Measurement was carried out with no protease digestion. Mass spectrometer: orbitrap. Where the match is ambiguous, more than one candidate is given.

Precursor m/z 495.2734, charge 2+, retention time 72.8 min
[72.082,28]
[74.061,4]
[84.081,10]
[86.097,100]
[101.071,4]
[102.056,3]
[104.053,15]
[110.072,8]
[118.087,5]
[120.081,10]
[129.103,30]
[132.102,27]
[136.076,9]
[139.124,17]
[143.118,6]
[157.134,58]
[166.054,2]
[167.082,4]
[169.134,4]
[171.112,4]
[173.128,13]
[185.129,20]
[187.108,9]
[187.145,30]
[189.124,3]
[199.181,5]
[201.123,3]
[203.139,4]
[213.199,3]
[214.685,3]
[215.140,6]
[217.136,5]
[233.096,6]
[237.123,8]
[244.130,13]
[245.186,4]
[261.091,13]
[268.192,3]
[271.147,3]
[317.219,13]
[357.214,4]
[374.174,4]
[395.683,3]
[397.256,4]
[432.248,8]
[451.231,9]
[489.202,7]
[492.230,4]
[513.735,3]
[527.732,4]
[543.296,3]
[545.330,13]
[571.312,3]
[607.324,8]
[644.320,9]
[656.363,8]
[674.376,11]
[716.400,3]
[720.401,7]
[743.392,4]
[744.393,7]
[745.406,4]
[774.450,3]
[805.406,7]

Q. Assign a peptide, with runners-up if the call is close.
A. ALMELDKGL
Certainty: near certain
Lower-ranked matches: none found

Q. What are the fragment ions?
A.
- Imm-L/I, 86.097
- a2+, 157.134
- y1+, 132.102
- b2+, 185.129
- Imm-M, 104.053
- y3+, 317.219
- int ME, 261.091
- int DK, 244.130
- y5+, 545.330
- y6+, 674.376
- Imm-K-NH3, 84.081
- y4+, 432.248
- y6-H2O+, 656.363
- y7+, 805.406
- int MELD, 489.202
- int ME-CO, 233.096
- y2-H2O+, 171.112
- int LDK, 357.214
- int LME, 374.174
- Imm-E, 102.056
- y2+, 189.124

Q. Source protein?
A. Integrator complex subunit 7 (INTS7, Q9NVH2), residues 25 to 33.

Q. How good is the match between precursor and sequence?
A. The error is +6.0 ppm relative to the theoretical m/z of 495.2704.

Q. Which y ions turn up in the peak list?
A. y1, y2, y3, y4, y5, y6 and y7.